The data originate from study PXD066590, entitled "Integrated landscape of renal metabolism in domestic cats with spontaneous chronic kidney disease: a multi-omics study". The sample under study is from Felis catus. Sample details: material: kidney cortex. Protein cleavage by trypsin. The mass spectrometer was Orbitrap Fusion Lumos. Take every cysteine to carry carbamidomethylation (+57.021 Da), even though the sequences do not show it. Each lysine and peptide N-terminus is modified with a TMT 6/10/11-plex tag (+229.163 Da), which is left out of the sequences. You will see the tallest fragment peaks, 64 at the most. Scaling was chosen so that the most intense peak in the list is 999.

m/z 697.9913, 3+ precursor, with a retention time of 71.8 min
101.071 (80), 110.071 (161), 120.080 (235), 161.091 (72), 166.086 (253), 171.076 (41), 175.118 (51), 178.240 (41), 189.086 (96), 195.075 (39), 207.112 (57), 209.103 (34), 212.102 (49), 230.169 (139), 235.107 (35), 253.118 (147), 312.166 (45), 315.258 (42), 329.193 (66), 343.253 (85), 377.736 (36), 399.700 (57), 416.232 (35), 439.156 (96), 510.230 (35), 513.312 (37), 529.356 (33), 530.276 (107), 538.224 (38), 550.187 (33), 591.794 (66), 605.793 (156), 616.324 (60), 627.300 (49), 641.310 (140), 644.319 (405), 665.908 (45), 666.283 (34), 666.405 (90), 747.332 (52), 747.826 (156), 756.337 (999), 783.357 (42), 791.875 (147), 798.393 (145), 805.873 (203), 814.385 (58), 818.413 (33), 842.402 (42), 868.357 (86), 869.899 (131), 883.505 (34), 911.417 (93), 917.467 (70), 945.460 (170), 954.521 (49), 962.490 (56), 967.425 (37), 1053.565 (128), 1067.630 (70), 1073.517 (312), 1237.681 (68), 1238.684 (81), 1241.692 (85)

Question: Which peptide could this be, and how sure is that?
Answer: GENNPGFQHADDVQTSF
How sure: 0.99

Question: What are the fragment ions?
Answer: 101.071 = imm. Q | 110.071 = imm. H | 120.080 = imm. F | 161.091 = int(TS-CO) | 166.086 = y1 | 171.076 = int(TS-H2O) | 189.086 = int(TS) | 209.103 = int(HA) | 212.102 = int(NP) | 230.169 = intact tag | 235.107 = y2-H2O | 253.118 = y2 | 416.232 = b2 | 439.156 = int(HADD) | 530.276 = b3 | 605.793 = b9^2 | 616.324 = a4 | 641.310 = b10^2 | 644.319 = b4 | 747.332 = b12-H2O^2 | 747.826 = b12-NH3^2 | 756.337 = b12^2 | 798.393 = b6 | 805.873 = b13^2 | 869.899 = b14^2 | 911.417 = b15-H2O^2 | 917.467 = a7 | 945.460 = b7 | 1073.517 = b8
Probably mixed in: IVSPQEALPGR, charge 2, m/z 698.41; its peaks: 175.118 = y1 | 329.193 = y3 | 513.312 = y5 | 529.356 = b3 | 883.505 = b6 | 1053.565 = y10 | 1067.630 = b8